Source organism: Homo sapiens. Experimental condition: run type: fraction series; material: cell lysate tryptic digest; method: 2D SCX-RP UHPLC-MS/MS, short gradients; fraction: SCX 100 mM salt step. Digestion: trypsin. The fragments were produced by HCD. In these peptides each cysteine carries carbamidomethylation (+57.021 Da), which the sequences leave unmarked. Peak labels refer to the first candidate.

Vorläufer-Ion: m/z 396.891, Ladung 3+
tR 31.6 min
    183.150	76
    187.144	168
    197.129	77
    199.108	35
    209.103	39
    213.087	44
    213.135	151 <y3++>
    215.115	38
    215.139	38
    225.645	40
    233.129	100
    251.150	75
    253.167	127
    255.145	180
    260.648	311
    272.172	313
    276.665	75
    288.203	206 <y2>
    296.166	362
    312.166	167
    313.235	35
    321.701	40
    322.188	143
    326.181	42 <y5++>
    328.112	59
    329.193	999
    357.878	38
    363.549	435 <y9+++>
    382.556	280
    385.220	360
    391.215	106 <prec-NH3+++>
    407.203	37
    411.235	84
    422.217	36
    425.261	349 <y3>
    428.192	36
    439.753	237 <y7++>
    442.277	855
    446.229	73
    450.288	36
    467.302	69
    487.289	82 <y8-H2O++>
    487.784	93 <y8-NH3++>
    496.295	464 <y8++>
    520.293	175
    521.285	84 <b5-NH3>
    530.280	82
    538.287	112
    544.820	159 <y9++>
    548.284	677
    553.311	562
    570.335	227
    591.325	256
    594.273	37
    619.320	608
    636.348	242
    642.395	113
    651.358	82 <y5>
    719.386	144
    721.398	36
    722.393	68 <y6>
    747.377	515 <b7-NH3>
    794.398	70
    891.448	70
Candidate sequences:
* [+43.0058]-GPIRAPEHLR: 0.90
Modifications: carbamylation on the N-terminus
Chemical formula: C51H85N19O14
Intensity explained: 26%
Protein's organism: Homo sapiens
Probably co-isolated: LRDYAQLGPR, 3+, precursor 396.89. Ions: y2 272.172, y3 329.193, b3 385.220, y4 442.277, b4 548.284, y5 570.335, b5 619.320